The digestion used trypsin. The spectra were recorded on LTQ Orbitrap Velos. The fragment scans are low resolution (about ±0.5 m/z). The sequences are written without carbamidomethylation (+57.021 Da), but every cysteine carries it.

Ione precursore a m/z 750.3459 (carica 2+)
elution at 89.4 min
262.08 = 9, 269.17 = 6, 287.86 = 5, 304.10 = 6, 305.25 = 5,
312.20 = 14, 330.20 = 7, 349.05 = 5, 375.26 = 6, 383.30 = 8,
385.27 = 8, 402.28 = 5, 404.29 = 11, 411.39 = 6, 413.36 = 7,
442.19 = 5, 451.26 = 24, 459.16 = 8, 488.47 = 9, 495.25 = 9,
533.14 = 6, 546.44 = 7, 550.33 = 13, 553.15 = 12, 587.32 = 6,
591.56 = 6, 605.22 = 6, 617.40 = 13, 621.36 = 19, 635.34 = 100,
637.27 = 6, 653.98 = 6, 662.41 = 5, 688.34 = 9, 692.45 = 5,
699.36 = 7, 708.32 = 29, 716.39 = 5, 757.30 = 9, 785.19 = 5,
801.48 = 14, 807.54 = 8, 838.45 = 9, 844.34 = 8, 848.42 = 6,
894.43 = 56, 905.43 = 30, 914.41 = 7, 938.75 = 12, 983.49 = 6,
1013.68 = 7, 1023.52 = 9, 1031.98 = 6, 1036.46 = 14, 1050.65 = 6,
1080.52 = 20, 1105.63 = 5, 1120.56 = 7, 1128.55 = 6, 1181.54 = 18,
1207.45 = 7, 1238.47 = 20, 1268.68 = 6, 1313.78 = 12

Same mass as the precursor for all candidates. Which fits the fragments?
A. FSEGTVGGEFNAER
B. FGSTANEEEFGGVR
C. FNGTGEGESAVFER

FNGTGEGESAVFER, choice C. Totals of matched b and y ions: 4 for A, 2 for B and 12 for C.

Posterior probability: 0.99
Assignments:
mz,ion
304.10,y2
451.26,y3
550.33,y4
621.36,y5
708.32,y6
894.43,y8
1023.52,y9
1080.52,y10
1181.54,y11
1238.47,y12
262.08,b2
402.28,b4-H2O
459.16,b5-H2O
635.34,a7